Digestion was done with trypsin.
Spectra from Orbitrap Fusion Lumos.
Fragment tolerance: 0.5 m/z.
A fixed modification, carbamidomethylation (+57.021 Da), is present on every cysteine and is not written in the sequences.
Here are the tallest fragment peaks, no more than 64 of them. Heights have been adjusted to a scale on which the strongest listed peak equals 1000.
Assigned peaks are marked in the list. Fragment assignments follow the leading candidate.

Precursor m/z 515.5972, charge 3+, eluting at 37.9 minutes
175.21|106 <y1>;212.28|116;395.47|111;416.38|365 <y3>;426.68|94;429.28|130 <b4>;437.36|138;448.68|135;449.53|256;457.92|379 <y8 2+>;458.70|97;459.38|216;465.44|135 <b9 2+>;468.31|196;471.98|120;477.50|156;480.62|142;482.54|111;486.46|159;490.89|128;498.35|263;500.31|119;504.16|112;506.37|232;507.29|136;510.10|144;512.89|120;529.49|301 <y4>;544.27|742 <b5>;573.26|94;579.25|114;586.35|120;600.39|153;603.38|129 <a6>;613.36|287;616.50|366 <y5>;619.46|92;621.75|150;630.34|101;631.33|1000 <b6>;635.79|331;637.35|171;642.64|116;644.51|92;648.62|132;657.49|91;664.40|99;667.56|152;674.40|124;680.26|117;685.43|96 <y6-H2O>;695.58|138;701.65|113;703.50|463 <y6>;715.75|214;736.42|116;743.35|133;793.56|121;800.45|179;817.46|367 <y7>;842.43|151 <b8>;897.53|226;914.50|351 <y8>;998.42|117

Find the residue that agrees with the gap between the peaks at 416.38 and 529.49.
Gap: 113.11 | Match: leucine or isoleucine (L/I) | Residue mass: 113.08

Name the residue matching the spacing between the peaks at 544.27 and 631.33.
The gap amounts to 87.06; the matching residue is serine (S) at residue mass 87.03.

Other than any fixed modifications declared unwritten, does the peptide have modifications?
No, none to report.

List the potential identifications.
RSANDSPNSSILQR (almost certain, 99%)

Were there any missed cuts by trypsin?
It contains 1, located after R1.

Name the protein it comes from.
Anillin isoform X1 (ANLN, A0ABM5GQE8), residues 602 to 615.